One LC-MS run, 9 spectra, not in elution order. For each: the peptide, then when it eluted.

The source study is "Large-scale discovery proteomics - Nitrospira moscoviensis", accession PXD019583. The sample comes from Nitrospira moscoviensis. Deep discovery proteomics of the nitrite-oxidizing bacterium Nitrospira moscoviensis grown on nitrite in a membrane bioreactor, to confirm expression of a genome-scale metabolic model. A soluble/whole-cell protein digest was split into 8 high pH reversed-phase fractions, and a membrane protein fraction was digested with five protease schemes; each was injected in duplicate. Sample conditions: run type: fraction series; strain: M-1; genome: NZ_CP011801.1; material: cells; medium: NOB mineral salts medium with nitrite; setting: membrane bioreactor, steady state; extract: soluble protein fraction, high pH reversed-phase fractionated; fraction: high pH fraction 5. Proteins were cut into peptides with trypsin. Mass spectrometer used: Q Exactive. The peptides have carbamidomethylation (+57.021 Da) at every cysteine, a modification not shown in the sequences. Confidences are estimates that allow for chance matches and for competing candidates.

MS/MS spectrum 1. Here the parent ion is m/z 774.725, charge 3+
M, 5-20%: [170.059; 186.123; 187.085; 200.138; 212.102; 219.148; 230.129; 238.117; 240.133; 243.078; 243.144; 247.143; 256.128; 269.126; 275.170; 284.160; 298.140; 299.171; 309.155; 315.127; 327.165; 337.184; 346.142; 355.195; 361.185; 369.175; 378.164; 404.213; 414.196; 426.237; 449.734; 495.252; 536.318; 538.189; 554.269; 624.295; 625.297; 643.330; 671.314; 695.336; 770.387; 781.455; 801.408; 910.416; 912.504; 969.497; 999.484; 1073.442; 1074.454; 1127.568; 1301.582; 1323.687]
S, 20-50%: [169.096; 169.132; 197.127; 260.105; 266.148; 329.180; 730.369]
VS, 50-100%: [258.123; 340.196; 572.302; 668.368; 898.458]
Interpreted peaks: 186.123: y2-H2O, 230.129: a2, 238.117: int(PAS-H2O), 240.133: int(AAP), 256.128: int(PAS), 258.123: b2, 266.148: int(PVS-H2O), 275.170: y3, 284.160: int(PVS), 298.140: int(PAE), 299.171: int(AGAV), 315.127: int(DAGA), 327.165: int(SAAP), 329.180: int(AVSA), 355.195: int(APVS), 369.175: int(APAE), 404.213: y4, 449.734: y10++, 495.252: int(PASAPA), 572.302: y6, 671.314: b7, 730.369: y8, 770.387: b8, 801.408: y9, 898.458: y10, 969.497: y11, 999.484: b11, 1127.568: y13, 1323.687: y15
Proposed peptide: AWVDAGAVSAAPVSAAPASAPAEAGK
Estimated confidence: very high
Retention time: 64.7 min

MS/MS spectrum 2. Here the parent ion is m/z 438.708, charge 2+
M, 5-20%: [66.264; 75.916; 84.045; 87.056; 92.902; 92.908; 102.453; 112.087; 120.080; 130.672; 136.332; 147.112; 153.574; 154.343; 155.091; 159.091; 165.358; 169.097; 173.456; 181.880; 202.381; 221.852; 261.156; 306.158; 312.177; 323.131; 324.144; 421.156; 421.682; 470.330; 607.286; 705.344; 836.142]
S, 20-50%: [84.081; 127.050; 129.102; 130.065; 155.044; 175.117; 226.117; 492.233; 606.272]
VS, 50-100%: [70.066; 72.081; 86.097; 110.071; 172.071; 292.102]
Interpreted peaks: 72.081: imm(V), 87.056: imm(N), 112.087: imm(R-NH3), 155.044: b2-NH3, 159.091: imm(W), 172.071: b2, 175.117: y1, 306.158: y2, 492.233: y3, 606.272: y4, 705.344: y5
Proposed peptide: GNVNWMR
Estimated confidence: very high
Retention time: 29.0 min

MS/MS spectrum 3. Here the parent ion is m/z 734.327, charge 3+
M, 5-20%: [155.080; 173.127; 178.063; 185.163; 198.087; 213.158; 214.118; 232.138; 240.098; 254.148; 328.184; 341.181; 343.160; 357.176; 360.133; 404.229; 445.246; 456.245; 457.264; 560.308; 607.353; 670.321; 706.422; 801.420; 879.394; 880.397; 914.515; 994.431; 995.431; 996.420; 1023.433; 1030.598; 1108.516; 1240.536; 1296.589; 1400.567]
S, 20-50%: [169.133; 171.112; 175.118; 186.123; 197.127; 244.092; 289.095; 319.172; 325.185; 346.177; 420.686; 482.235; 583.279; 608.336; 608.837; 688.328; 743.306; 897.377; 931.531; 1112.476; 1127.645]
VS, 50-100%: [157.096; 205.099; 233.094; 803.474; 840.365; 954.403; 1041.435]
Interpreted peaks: 155.080: int(GP), 175.118: y1, 185.163: int(LV-CO), 205.099: a2, 213.158: int(LV), 232.138: y2, 233.094: b2, 244.092: int(DQ), 289.095: int(CQ), 319.172: y3, 328.184: int(LVD), 343.160: int(VDQ), 346.177: b3, 357.176: int(DQI), 360.133: int(CQA), 420.686: y7++, 445.246: b4, 456.245: int(LVDQ), 482.235: y4, 583.279: y5, 670.321: b6-H2O, 688.328: b6, 743.306: y6, 801.420: b7, 840.365: y7, 897.377: y8, 954.403: y9, 1023.433: y10-H2O, 1041.435: y10, 1112.476: y11, 1240.536: y12, 1400.567: y13
Proposed peptide: TMLVDQICQASGGPCTYSGR
Estimated confidence: very high
Retention time: 68.7 min

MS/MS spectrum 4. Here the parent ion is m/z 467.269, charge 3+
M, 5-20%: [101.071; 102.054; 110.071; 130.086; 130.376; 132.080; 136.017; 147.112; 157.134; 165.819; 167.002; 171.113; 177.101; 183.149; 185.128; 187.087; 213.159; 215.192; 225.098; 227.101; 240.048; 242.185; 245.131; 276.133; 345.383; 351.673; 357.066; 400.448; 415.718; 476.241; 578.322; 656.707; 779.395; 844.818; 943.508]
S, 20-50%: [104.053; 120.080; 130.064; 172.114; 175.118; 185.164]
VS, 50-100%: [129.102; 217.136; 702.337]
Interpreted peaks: 102.054: imm(E), 104.053: imm(M), 175.118: y1, 217.136: a2, 245.131: b2, 351.673: y6++, 415.718: y7++, 476.241: y4, 702.337: y6, 943.508: y8
Proposed peptide: MIIVLKPEATER
Estimated confidence: very high
Retention time: 43.4 min

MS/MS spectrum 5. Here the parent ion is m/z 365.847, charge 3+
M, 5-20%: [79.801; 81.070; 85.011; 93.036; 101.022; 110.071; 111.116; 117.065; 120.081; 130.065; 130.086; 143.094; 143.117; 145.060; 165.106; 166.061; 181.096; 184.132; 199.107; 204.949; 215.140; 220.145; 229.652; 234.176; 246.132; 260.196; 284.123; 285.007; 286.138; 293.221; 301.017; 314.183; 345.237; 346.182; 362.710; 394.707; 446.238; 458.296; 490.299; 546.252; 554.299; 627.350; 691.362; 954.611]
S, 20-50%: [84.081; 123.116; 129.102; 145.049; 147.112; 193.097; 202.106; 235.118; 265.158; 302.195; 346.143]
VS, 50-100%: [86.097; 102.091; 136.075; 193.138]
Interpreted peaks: 84.081: imm(K-NH3), 86.097: imm(L/I), 110.071: imm(H), 117.065: a2, 120.081: imm(F), 129.102: y1-H2O, 130.086: y1-NH3, 136.075: imm(Y), 145.060: b2, 147.112: y1, 260.196: y2, 314.183: y5-CH4SO++, 346.182: y5++, 362.710: y6-CH4SO++, 394.707: y6++, 490.299: y4-CH4SO, 554.299: y4, 691.362: y5
Proposed peptide: SGYPHFM[Oxidation]LK
Estimated confidence: very high
Retention time: 36.2 min

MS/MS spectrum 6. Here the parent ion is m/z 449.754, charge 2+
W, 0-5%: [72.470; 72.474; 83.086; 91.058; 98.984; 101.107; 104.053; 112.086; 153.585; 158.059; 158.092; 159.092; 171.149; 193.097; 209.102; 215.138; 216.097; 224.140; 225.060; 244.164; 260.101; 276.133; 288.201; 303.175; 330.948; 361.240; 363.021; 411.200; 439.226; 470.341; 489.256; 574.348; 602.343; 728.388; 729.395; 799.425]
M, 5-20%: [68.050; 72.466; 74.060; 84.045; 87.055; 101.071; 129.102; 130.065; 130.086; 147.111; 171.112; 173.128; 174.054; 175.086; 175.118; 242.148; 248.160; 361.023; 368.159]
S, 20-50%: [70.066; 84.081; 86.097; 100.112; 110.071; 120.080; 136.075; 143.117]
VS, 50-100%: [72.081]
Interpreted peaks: 72.081: imm(V), 74.060: imm(T), 84.081: imm(K-NH3), 86.097: imm(L/I), 101.107: imm(K), 120.080: imm(F), 129.102: y1-H2O, 130.086: y1-NH3, 136.075: imm(Y), 143.117: a2, 147.111: y1, 171.112: b2, 215.138: int(LT), 248.160: y2, 276.133: int(AGF), 361.240: y3, 368.159: int(GFY), 728.388: y6, 799.425: y7
Proposed peptide: VAGFYLTK
Estimated confidence: very high
Retention time: 42.2 min

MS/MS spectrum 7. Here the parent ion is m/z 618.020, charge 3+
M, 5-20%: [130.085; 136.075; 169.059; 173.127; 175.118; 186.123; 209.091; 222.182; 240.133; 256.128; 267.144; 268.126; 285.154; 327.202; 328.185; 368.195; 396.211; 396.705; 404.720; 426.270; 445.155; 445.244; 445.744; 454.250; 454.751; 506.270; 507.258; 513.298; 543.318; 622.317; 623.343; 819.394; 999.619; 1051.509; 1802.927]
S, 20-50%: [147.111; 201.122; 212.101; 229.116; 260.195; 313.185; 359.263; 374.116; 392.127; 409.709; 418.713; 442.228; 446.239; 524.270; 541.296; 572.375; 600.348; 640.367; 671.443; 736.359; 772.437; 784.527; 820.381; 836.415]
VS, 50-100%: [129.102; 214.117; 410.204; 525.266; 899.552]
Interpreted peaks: 129.102: y1-H2O, 130.085: y1-NH3, 147.111: y1, 169.059: b2-NH3, 260.195: y2, 267.144: b3-H2O, 268.126: b3-NH3, 285.154: b3, 313.185: int(VNV), 327.202: int(IVN), 328.185: int(VDI), 359.263: y3, 368.195: b7-H2O++, 418.713: b8-H2O++, 426.270: int(IVNV), 442.228: int(DIVN), 525.266: b5-NH3, 572.375: y5, 622.317: b6-NH3, 671.443: y6, 736.359: b7-NH3, 784.527: y7, 836.415: b8-H2O, 899.552: y8, 1051.509: b10-NH3
Proposed peptide: QGVKEPNTVDIVNVVLK
Estimated confidence: very high
Retention time: 69.0 min

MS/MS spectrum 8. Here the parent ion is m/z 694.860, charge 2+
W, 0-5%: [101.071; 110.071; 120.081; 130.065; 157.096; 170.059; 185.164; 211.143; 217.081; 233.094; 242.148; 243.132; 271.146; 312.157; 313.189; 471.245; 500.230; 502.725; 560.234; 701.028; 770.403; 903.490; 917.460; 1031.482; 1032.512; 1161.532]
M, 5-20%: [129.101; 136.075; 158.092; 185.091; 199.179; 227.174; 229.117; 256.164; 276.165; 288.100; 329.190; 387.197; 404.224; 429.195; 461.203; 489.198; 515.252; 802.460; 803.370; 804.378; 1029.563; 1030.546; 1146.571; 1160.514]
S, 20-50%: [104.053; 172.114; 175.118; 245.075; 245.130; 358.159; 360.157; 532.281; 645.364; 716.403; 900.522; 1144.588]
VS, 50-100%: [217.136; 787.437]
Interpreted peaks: 101.071: imm(Q), 104.053: imm(M), 158.092: y1-NH3, 175.118: y1, 217.081: int(DE-CO), 217.136: a2, 229.117: int(ID), 242.148: int(LQ), 243.132: int(EL), 245.075: int(DE), 245.130: b2, 256.164: int(LAA), 276.165: y2, 358.159: int(IDE), 360.157: b3, 387.197: y3-NH3, 404.224: y3, 429.195: int(DELA), 461.203: a4, 471.245: int(IDEL), 489.198: b4, 515.252: y4-NH3, 532.281: y4, 645.364: y5, 716.403: y6, 787.437: y7, 900.522: y8, 1029.563: y9, 1144.588: y10
Proposed peptide: MIDELAALQQTR
Estimated confidence: very high
Retention time: 64.2 min

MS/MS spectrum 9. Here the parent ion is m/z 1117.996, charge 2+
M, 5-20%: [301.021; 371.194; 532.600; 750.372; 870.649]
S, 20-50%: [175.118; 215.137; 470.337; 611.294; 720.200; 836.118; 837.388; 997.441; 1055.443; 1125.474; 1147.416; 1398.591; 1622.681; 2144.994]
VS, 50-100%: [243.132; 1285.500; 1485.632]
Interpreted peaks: 175.118: y1, 215.137: a2, 243.132: b2, 611.294: y5, 750.372: b6, 837.388: y7, 1125.474: y10, 1285.500: y11, 1398.591: b12, 1485.632: y13, 1622.681: y14
Proposed peptide: ELIEQHSLCAGCPESMAFR
Estimated confidence: very high
Retention time: 63.5 min